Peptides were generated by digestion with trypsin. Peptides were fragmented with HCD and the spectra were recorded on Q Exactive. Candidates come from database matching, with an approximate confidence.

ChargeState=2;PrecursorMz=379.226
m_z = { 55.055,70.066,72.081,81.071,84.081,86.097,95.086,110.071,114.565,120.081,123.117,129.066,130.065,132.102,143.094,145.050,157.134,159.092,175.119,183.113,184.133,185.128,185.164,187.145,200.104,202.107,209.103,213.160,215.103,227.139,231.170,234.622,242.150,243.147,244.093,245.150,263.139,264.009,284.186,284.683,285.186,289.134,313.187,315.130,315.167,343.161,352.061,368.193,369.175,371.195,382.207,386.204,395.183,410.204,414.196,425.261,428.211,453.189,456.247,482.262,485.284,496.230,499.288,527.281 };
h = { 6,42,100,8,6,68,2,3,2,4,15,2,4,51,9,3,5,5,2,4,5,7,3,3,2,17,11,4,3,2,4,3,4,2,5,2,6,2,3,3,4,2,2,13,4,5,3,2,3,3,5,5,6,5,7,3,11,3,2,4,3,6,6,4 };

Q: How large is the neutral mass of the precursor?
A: The value is 756.437 Da, the product of (m/z − 1.00728) and 2.

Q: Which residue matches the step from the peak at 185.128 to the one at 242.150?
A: Subtraction gives 57.022, which matches the residue mass of glycine (G) (57.021).

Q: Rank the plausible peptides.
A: LAGADVVL
P(correct): 98%
Also possible: none

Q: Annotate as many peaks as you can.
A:
immonium V 72.081
immonium L/I 86.097
y1 132.102
int AGAD 315.130
b5 428.211
b2 185.128
a6 499.288
int GAD 244.093
int GADV 343.161
a2 157.134
b5-H2O 410.204
b3 242.150
y2 231.170
b6 527.281
y2-H2O 213.160
int DV 215.103
b4 313.187
int AG 129.066
int AGA 200.104

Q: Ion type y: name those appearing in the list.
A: y1 and y2.

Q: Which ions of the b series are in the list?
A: b2, b3, b4, b5 and b6.